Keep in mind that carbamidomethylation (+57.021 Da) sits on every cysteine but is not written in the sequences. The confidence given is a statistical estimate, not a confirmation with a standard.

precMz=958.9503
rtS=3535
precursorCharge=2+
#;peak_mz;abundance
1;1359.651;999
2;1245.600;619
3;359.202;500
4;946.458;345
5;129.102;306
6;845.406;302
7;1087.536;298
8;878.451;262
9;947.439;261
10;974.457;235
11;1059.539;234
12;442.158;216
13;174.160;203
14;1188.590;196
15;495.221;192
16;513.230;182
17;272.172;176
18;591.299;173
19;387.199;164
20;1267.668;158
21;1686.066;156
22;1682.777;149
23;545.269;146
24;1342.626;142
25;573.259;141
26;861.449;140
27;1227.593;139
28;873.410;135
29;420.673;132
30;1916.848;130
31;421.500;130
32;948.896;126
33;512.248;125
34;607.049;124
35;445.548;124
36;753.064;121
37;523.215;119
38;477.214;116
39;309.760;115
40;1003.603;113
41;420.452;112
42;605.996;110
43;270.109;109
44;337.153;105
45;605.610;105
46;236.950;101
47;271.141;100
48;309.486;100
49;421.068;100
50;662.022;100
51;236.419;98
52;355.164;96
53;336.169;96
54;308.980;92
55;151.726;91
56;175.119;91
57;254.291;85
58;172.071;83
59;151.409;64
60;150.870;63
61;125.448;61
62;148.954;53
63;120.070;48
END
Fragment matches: 175.119 -> y1 | 272.172 -> y2 | 359.202 -> y3 | 545.269 -> y5 | 845.406 -> y8 | 946.458 -> y9 | 1059.539 -> y10 | 1188.590 -> y11 | 1245.600 -> y12 | 1359.651 -> y13 | 1227.593 -> y12-H2O | 1342.626 -> y13-NH3 | 270.109 -> b3-H2O | 442.158 -> b5-NH3 | 271.141 -> internal NGV
Candidate peptides:
#1 GTENGVNGT(fo)LTSNVADSPR (confidence 0.35)
#2 GTENGVNGTLT(fo)SNVADSPR (confidence 0.20)
#3 GTENGVNGTLTS(fo)NVADSPR (confidence 0.15)
#4 GTENGVNGTLTSNVADS(fo)PR (confidence 0.15)
Same sequence; the site is what is uncertain.
Taxon: Homo sapiens
Observed mass: 1915.886 Da

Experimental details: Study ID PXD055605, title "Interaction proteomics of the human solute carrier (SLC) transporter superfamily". The sample originates from Homo sapiens. Experimental condition: strain: HEK 293 Jump In T-REx; material: cells; genotype: overexpression of strep-HA-tagged SLC15A3; treatment: doxycycline induction; dose: 1 µg/mL doxycycline; time: 24 h induction; medium: high-glucose DMEM with 10% FBS; extract: StrepTactin affinity purification. Proteins were proteolysed with trypsin. Instrument: Q Exactive (fragmentation by HCD).